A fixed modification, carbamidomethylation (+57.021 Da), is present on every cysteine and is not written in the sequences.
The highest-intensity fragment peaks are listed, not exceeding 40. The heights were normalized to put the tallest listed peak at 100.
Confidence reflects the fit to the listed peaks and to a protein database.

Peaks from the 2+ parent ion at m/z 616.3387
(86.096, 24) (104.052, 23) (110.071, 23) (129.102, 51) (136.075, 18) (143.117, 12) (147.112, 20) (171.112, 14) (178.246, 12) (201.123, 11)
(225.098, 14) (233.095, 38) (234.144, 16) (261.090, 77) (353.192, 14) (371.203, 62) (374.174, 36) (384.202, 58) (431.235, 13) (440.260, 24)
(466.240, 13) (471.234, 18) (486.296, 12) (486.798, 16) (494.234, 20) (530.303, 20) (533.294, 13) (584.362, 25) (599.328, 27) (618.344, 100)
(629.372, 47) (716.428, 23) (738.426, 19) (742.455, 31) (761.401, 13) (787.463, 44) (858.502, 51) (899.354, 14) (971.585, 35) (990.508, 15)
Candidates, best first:
#1 MELAALEQAKK (prob. 99%)
Monoisotopic mass: 1230.6642 Da
Precursor mass error: -1.1 ppm
Intensity explained: 39%
Precursor neutral mass: 1230.663 Da
Residues whose order the peaks leave open: M1-E2, L6-K10
Fragment ions: 86.096 imm. L/I | 104.052 imm. M | 129.102 y1-H2O | 147.112 y1 | 233.095 a2 | 261.090 b2 | 374.174 b3 | 486.296 y9++ | 716.428 y6 | 787.463 y7 | 858.502 y8 | 971.585 y9

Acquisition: Organism(s): Prevotella intermedia ATCC 25611 = DSM 20706. Sample conditions: strain: ATCC 25611. Peptides were generated by digestion with trypsin. Spectra from Orbitrap Fusion Lumos.